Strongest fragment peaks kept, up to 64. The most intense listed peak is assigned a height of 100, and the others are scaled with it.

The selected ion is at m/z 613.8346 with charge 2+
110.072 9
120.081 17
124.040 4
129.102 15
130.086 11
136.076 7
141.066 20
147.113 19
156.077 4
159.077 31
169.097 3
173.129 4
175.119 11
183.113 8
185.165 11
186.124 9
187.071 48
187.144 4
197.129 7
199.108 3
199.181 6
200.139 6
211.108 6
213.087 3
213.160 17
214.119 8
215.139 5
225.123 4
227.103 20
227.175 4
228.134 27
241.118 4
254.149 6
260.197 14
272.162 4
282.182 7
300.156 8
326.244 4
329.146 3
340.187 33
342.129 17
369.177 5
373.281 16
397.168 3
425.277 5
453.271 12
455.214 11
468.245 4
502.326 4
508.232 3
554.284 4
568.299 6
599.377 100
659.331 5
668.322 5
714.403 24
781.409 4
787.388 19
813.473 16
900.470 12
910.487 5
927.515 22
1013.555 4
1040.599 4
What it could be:
1. GELNVDPELLK (99%)
Mods: none
Calculated mass: 1225.6554 Da
Precursor mass error: -0.6 ppm
Share of listed intensity explained: 68%
Bond coverage: 9 of 10
Measured neutral mass: 1225.655 Da
Order taken from the database: G1-E2
Matched peaks: 129.10 y1-H2O, 130.09 y1-NH3, 147.11 y1, 159.08 a2, 186.12 int. NV-CO, 187.07 b2, 199.11 int. PE-CO, 199.18 int. LL-CO, 200.14 int. LN-CO, 213.09 int. DP, 214.12 int. NV, 227.10 int. PE, 227.18 int. LL, 228.13 int. LN, 260.20 y2, 272.16 a3, 300.16 b3, 329.15 int. NVD, 340.19 int. PEL, 342.13 int. DPE, 373.28 y3, 397.17 b4-NH3, 453.27 int. PELL, 455.21 int. DPEL, 502.33 y4, 599.38 y5, 714.40 y6, 813.47 y7, 910.49 y8-NH3, 927.52 y8, 1040.60 y9

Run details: Species listed for the study: Spodoptera frugiperda and Trichoplusia ni. Digested with trypsin. Fragments with a clear isotope pattern were recalculated as singly charged ions.